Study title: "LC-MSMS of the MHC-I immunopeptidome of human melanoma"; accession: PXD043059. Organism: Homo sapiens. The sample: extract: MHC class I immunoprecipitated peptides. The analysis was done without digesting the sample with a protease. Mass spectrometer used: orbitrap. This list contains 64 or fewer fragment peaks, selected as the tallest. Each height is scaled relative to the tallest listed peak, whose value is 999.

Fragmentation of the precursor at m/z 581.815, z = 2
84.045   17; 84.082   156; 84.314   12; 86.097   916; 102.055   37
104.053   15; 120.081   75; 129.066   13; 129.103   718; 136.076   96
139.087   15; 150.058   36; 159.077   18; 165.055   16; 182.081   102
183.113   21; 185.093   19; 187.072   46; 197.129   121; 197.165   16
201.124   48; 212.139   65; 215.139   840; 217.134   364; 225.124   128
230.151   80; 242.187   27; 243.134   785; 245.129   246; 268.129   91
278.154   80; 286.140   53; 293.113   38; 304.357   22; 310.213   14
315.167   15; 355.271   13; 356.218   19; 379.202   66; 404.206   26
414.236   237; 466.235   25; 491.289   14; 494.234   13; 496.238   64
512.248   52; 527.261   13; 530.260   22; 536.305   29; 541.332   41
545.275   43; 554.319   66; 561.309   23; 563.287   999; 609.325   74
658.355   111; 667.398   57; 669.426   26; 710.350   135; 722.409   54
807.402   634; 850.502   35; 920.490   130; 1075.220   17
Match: EIIPFPSTKM - high
Modified residues: none | Chemical formula: C54H87N11O15S | From protein: Tyrosyl-DNA phosphodiesterase 2 (TDP2, O95551) | Location: 195-204 | Organism: Homo sapiens | Residues the ladder does not order: E1-I2
Fragment annotation: y1 150.058 | y2 278.154 | y3 379.202 | y4 466.235 | y5 563.287 | y6 710.350 | y7 807.402 | y7^2+ 404.206 | y8 920.490 | b2 243.134 | b3 356.218 | y5-18 545.275 | b2-18 225.124 | a1 102.055 | a2 215.139 | internal PS 185.093 | internal TK-18 212.139 | internal PF-28 217.134 | internal TK 230.151 | internal PF 245.129 | internal PST-18 268.129 | internal PST 286.140 | internal PSTK 414.236 | internal PFPST 530.260 | internal PFPSTK 658.355 | imm. E-18 84.045 | imm. K-17 84.082 | imm. L/I 86.097 | imm. M 104.053 | imm. F 120.081